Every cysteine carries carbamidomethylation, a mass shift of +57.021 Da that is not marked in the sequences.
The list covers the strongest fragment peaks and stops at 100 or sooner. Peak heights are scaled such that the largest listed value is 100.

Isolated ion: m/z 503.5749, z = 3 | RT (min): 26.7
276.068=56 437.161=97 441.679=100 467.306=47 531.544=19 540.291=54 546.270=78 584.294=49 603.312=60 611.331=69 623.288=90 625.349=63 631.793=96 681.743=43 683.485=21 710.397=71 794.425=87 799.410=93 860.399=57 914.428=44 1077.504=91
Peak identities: 540.29 = y4, 611.33 = y5, 799.41 = y7, 914.43 = y8, 1077.50 = y9, 631.79 = y11^2+, 623.29 = y11-NH3^2+
Best hit: FVNAYN[Deamidated]STAVEHR
Chance of being right: 95%
Also possible: none found
Modifications: deamidation on N6
Chemical formula: C66H97N19O22
Error: -1.8 ppm
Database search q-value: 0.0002
Organism: Flavobacterium johnsoniae
Neutral mass: 1507.703 Da

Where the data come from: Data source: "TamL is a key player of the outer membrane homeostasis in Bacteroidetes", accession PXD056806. Organism(s): Flavobacterium johnsoniae. Experimental condition: medium: CYE medium. The proteins were cleaved with trypsin. MS/MS acquired on timsTOF Pro.